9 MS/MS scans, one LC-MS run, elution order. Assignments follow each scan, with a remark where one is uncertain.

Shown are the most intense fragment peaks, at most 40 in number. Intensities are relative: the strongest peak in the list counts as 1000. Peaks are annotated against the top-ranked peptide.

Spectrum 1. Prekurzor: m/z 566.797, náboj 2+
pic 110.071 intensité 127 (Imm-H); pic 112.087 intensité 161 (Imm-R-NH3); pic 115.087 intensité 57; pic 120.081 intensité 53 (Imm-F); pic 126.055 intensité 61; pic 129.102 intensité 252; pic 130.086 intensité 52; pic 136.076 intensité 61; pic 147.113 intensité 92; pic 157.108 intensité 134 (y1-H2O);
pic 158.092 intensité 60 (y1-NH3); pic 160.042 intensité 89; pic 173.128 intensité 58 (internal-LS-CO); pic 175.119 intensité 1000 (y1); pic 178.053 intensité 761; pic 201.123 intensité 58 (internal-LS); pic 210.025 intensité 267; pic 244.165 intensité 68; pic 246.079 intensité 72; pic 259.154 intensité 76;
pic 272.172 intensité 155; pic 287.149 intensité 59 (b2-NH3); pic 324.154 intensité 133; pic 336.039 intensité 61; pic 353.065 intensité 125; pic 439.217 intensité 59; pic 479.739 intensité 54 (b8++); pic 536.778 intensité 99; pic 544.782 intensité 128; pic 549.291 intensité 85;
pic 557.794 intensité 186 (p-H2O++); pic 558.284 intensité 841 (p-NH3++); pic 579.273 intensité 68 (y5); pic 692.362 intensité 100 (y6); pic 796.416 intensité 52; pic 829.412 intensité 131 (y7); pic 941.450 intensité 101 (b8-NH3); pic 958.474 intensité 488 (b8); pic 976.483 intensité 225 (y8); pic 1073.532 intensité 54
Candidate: RFHLSTTDR
Confidence: almost certain
Monoisotopic mass: 1131.5785 Da
Intensity explained: 58%
Precursor neutral mass: 1131.579 Da
Order not fixed by the main ion series: S5-D8

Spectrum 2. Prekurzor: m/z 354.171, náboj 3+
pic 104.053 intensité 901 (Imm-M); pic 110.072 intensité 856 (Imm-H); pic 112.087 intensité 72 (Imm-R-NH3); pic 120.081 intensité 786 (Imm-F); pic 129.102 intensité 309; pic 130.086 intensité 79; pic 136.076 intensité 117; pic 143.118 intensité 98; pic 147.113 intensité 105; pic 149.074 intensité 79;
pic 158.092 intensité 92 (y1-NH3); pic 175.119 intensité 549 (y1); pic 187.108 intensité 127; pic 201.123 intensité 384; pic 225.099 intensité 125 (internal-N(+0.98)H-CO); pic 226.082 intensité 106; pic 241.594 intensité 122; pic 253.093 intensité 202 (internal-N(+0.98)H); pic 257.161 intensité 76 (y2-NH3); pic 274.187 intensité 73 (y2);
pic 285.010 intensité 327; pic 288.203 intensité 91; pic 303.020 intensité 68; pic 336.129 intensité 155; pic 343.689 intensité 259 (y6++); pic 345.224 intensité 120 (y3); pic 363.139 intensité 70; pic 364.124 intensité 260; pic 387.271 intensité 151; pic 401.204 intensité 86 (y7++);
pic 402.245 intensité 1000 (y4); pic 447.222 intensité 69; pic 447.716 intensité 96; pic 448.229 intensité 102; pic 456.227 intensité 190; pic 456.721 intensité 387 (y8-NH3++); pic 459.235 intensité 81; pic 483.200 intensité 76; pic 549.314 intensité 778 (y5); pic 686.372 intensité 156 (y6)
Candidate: MQN(+0.98)HFGAVR
Confidence: highly likely
Runners-up: MQ(+0.98)NHFGAVR, less likely
These differ only in where the modification sits.
Monoisotopic mass: 1059.4920 Da
Intensity explained: 67%
Precursor neutral mass: 1059.491 Da
Order not fixed by the main ion series: M1-Q2

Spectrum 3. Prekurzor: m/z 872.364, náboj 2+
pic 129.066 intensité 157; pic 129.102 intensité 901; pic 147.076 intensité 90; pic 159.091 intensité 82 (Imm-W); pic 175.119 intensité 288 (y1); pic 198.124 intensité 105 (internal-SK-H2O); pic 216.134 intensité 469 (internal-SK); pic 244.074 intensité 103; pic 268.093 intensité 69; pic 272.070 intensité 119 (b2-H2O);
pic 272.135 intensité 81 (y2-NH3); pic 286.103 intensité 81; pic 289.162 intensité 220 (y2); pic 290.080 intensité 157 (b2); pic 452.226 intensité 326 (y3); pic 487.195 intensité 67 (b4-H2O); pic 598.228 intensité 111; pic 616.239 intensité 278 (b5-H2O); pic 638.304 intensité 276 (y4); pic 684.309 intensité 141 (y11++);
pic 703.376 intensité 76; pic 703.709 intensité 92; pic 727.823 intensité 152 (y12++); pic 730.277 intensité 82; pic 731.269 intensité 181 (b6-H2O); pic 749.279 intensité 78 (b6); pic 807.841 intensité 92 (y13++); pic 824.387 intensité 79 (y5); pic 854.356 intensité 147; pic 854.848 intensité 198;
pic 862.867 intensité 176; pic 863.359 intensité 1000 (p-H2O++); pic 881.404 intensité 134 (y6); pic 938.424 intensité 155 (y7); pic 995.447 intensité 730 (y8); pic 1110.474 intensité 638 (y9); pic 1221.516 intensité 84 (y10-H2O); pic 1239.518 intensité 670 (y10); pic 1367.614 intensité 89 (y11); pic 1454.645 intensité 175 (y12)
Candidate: Q(+0.98)C(+57.02)SKEDGGGWWYNR
Confidence: almost certain
Monoisotopic mass: 1742.7107 Da
Intensity explained: 75%
Precursor neutral mass: 1742.713 Da
Order not fixed by the main ion series: none

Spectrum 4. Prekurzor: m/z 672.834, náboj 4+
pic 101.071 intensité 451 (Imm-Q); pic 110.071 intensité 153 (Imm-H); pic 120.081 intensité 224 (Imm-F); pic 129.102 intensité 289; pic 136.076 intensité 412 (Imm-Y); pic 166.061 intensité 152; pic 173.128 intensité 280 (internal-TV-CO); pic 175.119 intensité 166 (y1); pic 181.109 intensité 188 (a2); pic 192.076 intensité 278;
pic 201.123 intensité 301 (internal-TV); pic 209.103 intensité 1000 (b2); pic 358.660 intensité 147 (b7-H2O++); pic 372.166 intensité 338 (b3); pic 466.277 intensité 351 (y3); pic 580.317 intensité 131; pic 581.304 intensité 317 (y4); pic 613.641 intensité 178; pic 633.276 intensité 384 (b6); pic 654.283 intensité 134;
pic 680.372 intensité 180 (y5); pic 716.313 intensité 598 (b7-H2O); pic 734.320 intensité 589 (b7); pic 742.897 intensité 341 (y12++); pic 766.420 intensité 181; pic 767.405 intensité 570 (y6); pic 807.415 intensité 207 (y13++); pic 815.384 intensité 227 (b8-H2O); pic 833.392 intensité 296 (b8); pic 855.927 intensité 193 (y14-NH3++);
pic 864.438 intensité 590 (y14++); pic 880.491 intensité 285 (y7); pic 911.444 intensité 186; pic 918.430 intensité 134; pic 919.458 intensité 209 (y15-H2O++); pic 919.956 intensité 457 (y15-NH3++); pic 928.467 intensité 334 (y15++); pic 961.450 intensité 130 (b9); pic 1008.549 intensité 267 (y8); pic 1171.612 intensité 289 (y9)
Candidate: AHYGGFTVQNEANKYQISVN(+0.98)KYR
Confidence: almost certain
Monoisotopic mass: 2687.3092 Da
Intensity explained: 86%
Precursor neutral mass: 2687.307 Da
Order not fixed by the main ion series: A1-H2, G4-F6, A12-K14, K21-Y22

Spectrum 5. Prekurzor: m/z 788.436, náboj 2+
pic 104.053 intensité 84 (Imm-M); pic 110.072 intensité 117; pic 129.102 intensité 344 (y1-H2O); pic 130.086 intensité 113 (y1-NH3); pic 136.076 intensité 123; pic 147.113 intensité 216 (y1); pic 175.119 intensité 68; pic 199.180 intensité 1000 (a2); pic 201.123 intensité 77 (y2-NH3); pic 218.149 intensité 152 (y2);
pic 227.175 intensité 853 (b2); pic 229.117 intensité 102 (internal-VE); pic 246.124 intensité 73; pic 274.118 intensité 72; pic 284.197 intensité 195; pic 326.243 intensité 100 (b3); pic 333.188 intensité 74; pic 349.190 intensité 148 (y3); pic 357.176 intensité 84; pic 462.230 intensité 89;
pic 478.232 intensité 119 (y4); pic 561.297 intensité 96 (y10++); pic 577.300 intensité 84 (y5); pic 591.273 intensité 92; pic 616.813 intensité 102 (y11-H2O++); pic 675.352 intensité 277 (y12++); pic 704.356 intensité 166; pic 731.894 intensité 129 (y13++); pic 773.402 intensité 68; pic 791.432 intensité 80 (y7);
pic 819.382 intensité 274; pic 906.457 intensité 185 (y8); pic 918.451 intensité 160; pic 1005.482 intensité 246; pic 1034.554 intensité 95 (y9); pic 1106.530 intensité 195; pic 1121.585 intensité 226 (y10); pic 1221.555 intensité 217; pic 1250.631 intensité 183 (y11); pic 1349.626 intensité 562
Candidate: LLVESKDTLVEMAK
Confidence: almost certain
Monoisotopic mass: 1574.8589 Da
Intensity explained: 62%
Precursor neutral mass: 1574.857 Da
Order not fixed by the main ion series: T8-L9

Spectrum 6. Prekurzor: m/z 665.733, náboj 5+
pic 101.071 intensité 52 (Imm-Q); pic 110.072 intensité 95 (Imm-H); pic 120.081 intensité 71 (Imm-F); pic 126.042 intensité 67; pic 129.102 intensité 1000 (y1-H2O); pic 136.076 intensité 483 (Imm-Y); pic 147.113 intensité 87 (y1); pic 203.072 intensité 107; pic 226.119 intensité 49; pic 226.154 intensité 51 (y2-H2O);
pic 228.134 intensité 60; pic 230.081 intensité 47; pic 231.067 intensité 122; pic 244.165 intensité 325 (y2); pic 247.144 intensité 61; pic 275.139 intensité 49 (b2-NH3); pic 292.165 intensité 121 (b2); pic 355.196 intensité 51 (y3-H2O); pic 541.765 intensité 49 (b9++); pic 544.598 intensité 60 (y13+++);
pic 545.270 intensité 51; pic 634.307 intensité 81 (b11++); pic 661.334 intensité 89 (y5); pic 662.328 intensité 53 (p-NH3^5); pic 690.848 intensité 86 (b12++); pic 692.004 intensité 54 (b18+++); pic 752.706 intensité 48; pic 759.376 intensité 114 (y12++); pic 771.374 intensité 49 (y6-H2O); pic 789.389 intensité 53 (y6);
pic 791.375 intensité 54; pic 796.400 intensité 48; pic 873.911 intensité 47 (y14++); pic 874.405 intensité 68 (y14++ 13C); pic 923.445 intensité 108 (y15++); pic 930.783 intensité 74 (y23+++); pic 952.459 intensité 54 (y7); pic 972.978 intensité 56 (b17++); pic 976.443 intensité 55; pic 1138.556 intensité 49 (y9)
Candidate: YKGSVEFRN(+0.98)GQLVVDNHEISVYQC(+57.02)KEPK
Confidence: highly likely
Monoisotopic mass: 3323.6245 Da
Intensity explained: 82%
Precursor neutral mass: 3323.629 Da
Order not fixed by the main ion series: Y1-K2, G3-V5, E6-N9, G10-Q11, S20-V21, C24-E26

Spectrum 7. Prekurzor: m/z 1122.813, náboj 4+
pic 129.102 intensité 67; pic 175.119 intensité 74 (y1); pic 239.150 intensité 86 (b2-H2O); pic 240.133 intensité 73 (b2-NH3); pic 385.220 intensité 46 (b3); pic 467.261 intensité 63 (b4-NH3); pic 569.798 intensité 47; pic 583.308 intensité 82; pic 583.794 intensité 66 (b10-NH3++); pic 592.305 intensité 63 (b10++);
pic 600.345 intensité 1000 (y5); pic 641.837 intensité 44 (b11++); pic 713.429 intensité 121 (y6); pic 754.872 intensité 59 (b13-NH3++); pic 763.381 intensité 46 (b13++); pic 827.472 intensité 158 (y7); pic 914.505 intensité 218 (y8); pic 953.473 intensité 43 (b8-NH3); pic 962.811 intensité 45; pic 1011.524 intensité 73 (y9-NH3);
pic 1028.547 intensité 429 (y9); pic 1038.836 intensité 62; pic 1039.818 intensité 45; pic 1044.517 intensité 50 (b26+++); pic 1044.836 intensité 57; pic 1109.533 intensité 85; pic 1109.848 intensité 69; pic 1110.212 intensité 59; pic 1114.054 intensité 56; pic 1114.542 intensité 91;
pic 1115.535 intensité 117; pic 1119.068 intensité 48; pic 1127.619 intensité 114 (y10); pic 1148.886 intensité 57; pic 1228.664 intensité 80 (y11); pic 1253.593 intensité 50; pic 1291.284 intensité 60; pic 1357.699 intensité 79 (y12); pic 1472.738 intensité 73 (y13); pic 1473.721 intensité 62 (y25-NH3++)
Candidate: QKQVKDNENVVNEYSSELEKHQLYIDETVNSNIPTNLR
Confidence: highly likely
Monoisotopic mass: 4487.2205 Da
Intensity explained: 74%
Precursor neutral mass: 4487.223 Da
Order not fixed by the main ion series: Q1-Q3, V4-V10, N12-E13, Y14-I25, P34-L37

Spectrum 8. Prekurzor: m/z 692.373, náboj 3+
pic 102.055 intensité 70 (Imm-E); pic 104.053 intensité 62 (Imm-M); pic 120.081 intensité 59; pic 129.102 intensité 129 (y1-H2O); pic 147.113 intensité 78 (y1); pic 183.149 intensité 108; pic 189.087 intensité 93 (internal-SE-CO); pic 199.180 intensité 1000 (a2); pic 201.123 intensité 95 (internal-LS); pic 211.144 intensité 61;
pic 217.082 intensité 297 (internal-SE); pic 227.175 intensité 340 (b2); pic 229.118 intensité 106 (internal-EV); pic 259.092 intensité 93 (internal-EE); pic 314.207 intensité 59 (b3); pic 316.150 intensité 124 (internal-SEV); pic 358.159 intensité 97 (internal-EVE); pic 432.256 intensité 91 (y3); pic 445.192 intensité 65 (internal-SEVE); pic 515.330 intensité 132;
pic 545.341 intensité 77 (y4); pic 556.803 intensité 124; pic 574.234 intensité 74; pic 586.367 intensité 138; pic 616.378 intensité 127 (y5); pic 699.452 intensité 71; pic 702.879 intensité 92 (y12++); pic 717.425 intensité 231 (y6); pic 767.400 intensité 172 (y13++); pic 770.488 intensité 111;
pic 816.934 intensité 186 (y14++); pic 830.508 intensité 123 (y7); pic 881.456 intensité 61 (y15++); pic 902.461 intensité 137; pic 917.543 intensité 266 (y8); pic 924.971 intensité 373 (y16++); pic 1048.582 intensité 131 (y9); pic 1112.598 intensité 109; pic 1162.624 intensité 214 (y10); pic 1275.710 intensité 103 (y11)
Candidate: LLSEVEELNMSLTALREK
Confidence: almost certain
Monoisotopic mass: 2074.0980 Da
Intensity explained: 82%
Precursor neutral mass: 2074.097 Da
Order not fixed by the main ion series: R16-E17

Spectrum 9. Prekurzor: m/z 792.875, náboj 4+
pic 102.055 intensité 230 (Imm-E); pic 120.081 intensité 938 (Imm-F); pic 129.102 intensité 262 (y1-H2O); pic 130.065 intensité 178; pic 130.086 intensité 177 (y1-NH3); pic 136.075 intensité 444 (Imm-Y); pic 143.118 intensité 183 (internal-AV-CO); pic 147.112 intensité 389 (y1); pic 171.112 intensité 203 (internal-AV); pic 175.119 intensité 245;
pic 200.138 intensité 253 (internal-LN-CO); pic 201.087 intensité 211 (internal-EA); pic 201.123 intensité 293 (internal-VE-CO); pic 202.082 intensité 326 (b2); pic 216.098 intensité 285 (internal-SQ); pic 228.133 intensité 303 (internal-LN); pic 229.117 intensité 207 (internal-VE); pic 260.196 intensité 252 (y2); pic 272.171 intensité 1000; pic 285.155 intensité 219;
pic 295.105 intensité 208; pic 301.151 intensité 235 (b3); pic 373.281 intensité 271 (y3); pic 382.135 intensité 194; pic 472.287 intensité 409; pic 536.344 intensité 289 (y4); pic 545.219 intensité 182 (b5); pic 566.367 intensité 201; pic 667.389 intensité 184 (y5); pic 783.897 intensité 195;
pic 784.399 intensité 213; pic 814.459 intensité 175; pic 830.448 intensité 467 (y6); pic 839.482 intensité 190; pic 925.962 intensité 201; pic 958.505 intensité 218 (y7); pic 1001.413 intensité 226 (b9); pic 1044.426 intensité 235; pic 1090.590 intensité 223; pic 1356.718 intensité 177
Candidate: NSVDELNNN(+0.98)VEAVSQTSSSSFQYMYLLK
Confidence: less likely
Runners-up: NSVDELN(+0.98)NNVEAVSQTSSSSFQYMYLLK, less likely; NSVDELNN(+0.98)NVEAVSQTSSSSFQYMYLLK, less likely
These differ only in where the modification sits.
Precursor neutral mass: 3167.471 Da

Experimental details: The sample is from Homo sapiens. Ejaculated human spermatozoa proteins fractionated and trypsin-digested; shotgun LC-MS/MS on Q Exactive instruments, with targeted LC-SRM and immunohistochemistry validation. The sample: material: ejaculated spermatozoa. Digestion: trypsin. MS/MS fragmentation: HCD.